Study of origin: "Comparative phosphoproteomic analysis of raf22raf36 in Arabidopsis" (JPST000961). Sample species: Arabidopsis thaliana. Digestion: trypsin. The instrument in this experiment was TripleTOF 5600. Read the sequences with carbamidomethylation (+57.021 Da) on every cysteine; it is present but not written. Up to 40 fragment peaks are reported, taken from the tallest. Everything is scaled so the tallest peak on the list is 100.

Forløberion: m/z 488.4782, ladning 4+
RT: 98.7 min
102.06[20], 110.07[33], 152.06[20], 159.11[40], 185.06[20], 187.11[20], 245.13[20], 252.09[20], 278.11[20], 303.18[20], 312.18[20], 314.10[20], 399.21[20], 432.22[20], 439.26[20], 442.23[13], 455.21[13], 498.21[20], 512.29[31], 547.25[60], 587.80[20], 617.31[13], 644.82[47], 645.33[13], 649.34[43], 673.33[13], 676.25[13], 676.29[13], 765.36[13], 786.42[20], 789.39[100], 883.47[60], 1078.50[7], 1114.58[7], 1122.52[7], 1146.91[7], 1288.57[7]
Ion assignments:
* 312.18 = y_2
* 399.21 = y_3
* 512.29 = y_4
* 649.34 = y_5
* 786.42 = y_6
* 883.47 = y_7
* 442.23 = y_7++
* 587.80 = y_9++
* 644.82 = y_11++
* 547.25 = b_15+++
* 185.06 = b_2-H2O
* 314.10 = b_3-H2O
* 498.21 = b_5-H2O
* 278.11 = GGY internal
* 102.06 = immonium E
Call: DSEIAM[Oxidation]GGYQPHHLSHR 99%
Formula: C82H123N27O27S; Precursor mass error: +1.8 ppm; Bond coverage: 8 of 16; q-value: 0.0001; Residues whose order the peaks leave open: D1-M6, Y9-Q10, H16-R17